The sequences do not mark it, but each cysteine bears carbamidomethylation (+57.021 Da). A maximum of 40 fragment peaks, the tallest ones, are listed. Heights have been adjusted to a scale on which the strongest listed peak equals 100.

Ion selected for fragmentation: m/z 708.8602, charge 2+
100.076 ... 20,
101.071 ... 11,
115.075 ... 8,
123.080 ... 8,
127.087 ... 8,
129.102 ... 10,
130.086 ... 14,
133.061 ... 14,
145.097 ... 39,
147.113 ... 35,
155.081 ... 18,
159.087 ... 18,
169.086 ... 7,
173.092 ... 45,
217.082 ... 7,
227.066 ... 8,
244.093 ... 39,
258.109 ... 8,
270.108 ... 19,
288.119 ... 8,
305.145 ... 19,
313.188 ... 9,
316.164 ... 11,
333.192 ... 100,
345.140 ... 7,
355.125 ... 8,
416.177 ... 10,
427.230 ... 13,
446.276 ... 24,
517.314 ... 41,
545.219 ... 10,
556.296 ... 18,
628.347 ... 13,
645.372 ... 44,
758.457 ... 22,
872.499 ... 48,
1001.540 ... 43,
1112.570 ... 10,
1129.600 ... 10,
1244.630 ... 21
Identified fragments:
147.113 y(1) +K
333.192 y(2) +W
446.276 y(3) +I
517.314 y(4) +A
645.372 y(5) +Q
758.457 y(6) +I
872.499 y(7) +N
1001.540 y(8) +E
1129.600 y(9) +Q
1244.630 y(10) +D
173.092 b(2) +AT
288.119 b(3) +D
416.177 b(4) +Q
545.219 b(5) +E
129.102 y(1)-H2O
130.086 y(1)-NH3
316.164 y(2)-NH3
628.347 y(5)-NH3
1112.570 y(9)-NH3
556.296 y(9)-H2O 2+
155.081 b(2)-H2O
270.108 b(3)-H2O
145.097 a(2)
217.082 int(TD)
244.093 int(DQ)
258.109 int(QE)
313.188 int(IQA)
345.140 int(TDQ)
427.230 int(NIQA)
101.071 Q immonium
Candidate: ATDQENIQAIWK [near certain, 99%]
Formula: C62H97N17O21
Precursor error: +1.0 ppm
Matched intensity: 86%
Backbone bonds with an ion: 10 of 11
Stretches of unproven order: A1-T2

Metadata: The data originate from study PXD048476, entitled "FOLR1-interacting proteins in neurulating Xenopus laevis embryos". Species sampled: Xenopus laevis. The digest was prepared with trypsin. The instrument was Q Exactive.